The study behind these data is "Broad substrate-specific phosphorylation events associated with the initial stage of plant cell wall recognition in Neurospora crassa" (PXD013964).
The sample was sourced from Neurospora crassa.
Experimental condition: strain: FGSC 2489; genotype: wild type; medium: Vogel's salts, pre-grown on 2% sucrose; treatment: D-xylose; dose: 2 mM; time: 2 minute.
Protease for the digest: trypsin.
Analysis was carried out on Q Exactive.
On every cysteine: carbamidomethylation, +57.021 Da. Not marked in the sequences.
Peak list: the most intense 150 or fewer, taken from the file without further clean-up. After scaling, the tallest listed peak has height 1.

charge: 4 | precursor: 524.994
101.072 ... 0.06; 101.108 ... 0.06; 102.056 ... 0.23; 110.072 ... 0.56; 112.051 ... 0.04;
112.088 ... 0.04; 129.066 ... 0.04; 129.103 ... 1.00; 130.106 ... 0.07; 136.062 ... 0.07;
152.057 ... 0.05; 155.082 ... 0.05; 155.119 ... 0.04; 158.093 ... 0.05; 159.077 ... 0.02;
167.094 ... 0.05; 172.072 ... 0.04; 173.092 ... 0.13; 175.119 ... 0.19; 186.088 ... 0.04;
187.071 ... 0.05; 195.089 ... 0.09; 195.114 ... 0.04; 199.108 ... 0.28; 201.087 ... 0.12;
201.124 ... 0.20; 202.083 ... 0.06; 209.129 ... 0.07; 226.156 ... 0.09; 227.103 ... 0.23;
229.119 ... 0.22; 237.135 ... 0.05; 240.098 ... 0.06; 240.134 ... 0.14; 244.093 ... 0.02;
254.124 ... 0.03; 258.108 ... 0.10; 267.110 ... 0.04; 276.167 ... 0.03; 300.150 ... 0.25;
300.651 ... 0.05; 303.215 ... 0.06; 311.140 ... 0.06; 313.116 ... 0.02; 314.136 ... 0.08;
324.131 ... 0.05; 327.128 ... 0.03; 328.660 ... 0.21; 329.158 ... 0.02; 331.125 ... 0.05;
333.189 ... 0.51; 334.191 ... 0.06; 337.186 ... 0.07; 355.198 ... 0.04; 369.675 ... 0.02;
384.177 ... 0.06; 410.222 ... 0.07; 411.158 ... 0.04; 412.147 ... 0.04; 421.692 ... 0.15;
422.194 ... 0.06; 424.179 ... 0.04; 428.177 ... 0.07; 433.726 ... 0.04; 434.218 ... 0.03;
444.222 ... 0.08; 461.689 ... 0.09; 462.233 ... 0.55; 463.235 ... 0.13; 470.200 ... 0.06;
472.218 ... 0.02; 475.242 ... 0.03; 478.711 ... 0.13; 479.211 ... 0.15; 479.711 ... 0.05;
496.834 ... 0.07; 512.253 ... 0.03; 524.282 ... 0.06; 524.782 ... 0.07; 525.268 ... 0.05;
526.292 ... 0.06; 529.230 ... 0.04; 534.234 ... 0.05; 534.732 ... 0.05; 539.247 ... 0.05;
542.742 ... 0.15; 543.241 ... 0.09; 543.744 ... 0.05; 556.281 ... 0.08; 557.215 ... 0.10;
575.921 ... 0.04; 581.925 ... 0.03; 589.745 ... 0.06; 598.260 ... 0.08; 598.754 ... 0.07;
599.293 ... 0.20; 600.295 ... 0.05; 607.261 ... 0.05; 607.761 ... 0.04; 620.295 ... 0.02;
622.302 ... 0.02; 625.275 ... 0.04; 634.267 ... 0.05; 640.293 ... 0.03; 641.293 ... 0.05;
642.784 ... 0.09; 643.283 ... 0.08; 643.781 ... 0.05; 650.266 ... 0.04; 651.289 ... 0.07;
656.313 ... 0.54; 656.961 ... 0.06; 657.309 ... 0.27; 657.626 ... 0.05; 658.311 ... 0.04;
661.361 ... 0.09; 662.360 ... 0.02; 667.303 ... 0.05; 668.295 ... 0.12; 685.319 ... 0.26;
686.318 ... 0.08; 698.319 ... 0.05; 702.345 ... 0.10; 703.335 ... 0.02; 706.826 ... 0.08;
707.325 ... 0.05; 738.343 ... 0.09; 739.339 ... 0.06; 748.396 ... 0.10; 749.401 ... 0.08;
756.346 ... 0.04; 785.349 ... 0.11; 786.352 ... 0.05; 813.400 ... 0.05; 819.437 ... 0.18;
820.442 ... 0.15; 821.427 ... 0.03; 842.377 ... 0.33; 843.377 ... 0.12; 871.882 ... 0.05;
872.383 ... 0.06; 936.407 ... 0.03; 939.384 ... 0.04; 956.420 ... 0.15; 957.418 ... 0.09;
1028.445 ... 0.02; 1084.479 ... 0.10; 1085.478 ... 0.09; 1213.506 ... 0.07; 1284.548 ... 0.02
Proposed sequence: KPESNEKAEGANGEGHEGTR 0.99
Elemental formula: C83H133N29O35; Matched intensity: 67%; Bond coverage: 17 of 19; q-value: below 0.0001; Species: Neurospora crassa; Order taken from the database: S4-N5, G10-A11
What each peak is: [(175.119, "y1"), (276.167, "y2"), (333.189, "y3"), (462.233, "y4"), (599.293, "y5"), (300.150, "y5^2"), (656.313, "y6"), (328.660, "y6^2"), (785.349, "y7"), (842.377, "y8"), (421.692, "y8^2"), (956.420, "y9"), (478.711, "y9^2"), (1084.479, "y11"), (542.742, "y11^2"), (1213.506, "y12"), (607.261, "y12^2"), (1284.548, "y13"), (642.784, "y13^2"), (706.826, "y14^2"), (871.882, "y17^2"), (936.407, "y18^2"), (656.961, "y19^3"), (226.156, "b2"), (355.198, "b3"), (556.281, "b5"), (685.319, "b6"), (813.400, "b7"), (158.093, "y1-NH3"), (444.222, "y4-H2O"), (384.177, "y7-H2O^2"), (939.384, "y9-NH3"), (470.200, "y9-NH3^2"), (534.234, "y11-NH3^2"), (598.260, "y12-H2O^2"), (598.754, "y12-NH3^2"), (634.267, "y13-NH3^2"), (698.319, "y14-NH3^2"), (209.129, "b2-NH3"), (337.186, "b3-H2O"), (539.247, "b5-NH3"), (667.303, "b6-H2O"), (668.295, "b6-NH3"), (433.726, "b8-H2O^2"), (434.218, "b8-NH3^2"), (101.108, "a1"), (101.072, "internal GA-CO"), (129.066, "internal GA"), (159.077, "internal GT"), (167.094, "internal GH-CO"), (172.072, "internal NG"), (173.092, "internal AE-CO"), (186.088, "internal AN"), (187.071, "internal EG"), (195.089, "internal GH"), (199.108, "internal PE-CO"), (201.087, "internal AE"), (202.083, "internal SN"), (227.103, "internal PE"), (240.098, "internal AEG-H2O"), (244.093, "internal NE"), (258.108, "internal AEG"), (267.110, "internal HE"), (313.116, "internal ESN-H2O"), (314.136, "internal PES"), (324.131, "internal EGH"), (331.125, "internal ESN"), (428.177, "internal PESN"), (102.056, "Imm-E"), (110.072, "Imm-H"), (112.088, "Imm-R-NH3"), (300.651, "y5^2 13C"), (334.191, "y3 13C"), (422.194, "y8^2 13C"), (463.235, "y4 13C"), (479.211, "y9^2 13C"), (479.711, "y9^2 13C2"), (534.732, "y11-NH3^2 13C"), (543.241, "y11^2 13C"), (543.744, "y11^2 13C2"), (600.295, "y5 13C"), (607.761, "y12^2 13C"), (643.283, "y13^2 13C"), (643.781, "y13^2 13C2"), (686.318, "b6 13C"), (707.325, "y14^2 13C"), (786.352, "y7 13C"), (843.377, "y8 13C"), (872.383, "y17^2 13C"), (957.418, "y9 13C"), (1085.478, "y11 13C")]